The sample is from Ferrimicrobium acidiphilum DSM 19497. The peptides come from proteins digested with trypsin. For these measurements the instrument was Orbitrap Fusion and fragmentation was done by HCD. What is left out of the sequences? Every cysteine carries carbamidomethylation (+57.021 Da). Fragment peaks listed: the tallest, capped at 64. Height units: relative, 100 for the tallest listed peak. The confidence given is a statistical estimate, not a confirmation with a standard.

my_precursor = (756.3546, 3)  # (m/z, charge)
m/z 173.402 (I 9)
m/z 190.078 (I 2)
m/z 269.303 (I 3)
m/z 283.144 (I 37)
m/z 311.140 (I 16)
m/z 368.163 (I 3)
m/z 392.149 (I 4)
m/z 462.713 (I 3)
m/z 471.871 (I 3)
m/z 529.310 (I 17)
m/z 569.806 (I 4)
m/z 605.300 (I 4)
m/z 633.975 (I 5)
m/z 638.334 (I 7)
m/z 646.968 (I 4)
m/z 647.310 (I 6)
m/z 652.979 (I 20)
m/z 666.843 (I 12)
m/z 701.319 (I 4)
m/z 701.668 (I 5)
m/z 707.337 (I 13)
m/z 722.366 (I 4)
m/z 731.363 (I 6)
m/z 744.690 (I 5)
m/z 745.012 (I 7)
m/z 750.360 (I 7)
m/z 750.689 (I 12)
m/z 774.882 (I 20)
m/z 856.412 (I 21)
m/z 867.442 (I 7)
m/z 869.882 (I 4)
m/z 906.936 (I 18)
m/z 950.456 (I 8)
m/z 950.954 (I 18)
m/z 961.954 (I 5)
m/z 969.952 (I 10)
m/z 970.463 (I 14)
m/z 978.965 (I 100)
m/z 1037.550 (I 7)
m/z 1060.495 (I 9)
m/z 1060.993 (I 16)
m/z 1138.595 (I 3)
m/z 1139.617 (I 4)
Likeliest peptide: FYGSTYSQ[Deamidated]GHTGLGGSHPISGR [confident, 99%]
Modified residues: deamidation on Q8 | Formula: C99H143N29O33 | Calculated mass: 2266.0403 Da | Precursor mass error: +0.7 ppm | Observed mass: 2266.042 Da | Order not shown by the fragments: G12-L13, G14-H17, P18-R22
Annotated peaks:
978.97  y20^2+
283.14  a2
856.41  y17^2+
652.98  y20^3+
774.88  y16^2+
906.94  y18^2+
950.95  y19^2+ M+1
529.31  y5
311.14  b2
1060.99  y21^2+ M+1
970.46  y20-NH3^2+
707.34  y21^3+
666.84  y14^2+
750.69  p-NH3^3+
969.95  y20-H2O^2+
1060.50  y21^2+
950.46  y19^2+
1037.55  y11
750.36  p-H2O^3+
638.33  y13^2+
867.44  y9
731.36  y15^2+
633.98  y19^3+
869.88  b17^2+
569.81  y12^2+
722.37  y15-H2O^2+
368.16  b3
1138.60  y12